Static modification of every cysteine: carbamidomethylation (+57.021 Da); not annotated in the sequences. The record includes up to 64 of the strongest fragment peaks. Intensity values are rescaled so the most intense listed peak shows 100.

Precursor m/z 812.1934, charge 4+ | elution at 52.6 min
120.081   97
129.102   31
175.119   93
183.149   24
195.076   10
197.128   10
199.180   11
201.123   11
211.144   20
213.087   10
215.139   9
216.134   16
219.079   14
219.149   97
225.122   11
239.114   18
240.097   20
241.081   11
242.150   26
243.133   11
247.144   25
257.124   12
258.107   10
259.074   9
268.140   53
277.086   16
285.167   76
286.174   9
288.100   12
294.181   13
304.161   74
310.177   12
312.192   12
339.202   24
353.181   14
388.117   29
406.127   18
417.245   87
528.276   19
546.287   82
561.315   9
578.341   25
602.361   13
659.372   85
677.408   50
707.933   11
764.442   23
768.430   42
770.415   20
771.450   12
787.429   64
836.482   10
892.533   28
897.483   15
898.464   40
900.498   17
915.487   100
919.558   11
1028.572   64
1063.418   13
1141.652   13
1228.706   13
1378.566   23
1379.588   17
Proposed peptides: {"QRPPVVSKPLTPLQEEM[Oxidation]ASLLQQIEIER": "very strong"}
Mods: oxidation on M17 | Chemical formula: C142H241N39O45S | Backbone bonds with an ion: 16 of 27 | Source protein: Large ribosomal subunit protein mL46 (MRPL46, Q9H2W6) | Species: Homo sapiens | Observed mass: 3244.744 Da | Order not shown by the fragments: Q1-R2, P3-V5, P9-T11, P12-E16, M17-S19
Peak identities: y1+ (175.119) | internal PL-CO (183.149) | internal PV (197.128) | internal SL (201.123) | internal PL (211.144) | internal LT (215.139) | internal SK (216.134) | internal M[Oxidation]A (219.079) | internal IE-H2O (225.122) | internal QE-H2O (240.097) | internal LQ (242.150) | internal IE (243.133) | internal QQ (257.124) | internal QE (258.107) | internal EM[Oxidation]-H2O (259.074) | b2-NH3+ (268.140) | internal EM[Oxidation] (277.086) | b2+ (285.167) | internal VVS (286.174) | internal PPV (294.181) | y2+ (304.161) | internal PLT (312.192) | internal PLQ (339.202) | internal EEM[Oxidation]-H2O (388.117) | internal EEM[Oxidation] (406.127) | y3+ (417.245) | y4-H2O+ (528.276) | y4+ (546.287) | b5-NH3+ (561.315) | b5+ (578.341) | b11++ (602.361) | y5+ (659.372) | b6+ (677.408) | b7+ (764.442) | y6+ (787.429) | b8+ (892.533) | y7-H2O+ (897.483) | y7-NH3+ (898.464) | b16++ (900.498) | y7+ (915.487) | y8+ (1028.572) | y9+ (1141.652)

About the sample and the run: Material from Homo sapiens was analysed. Fragmentation type: HCD.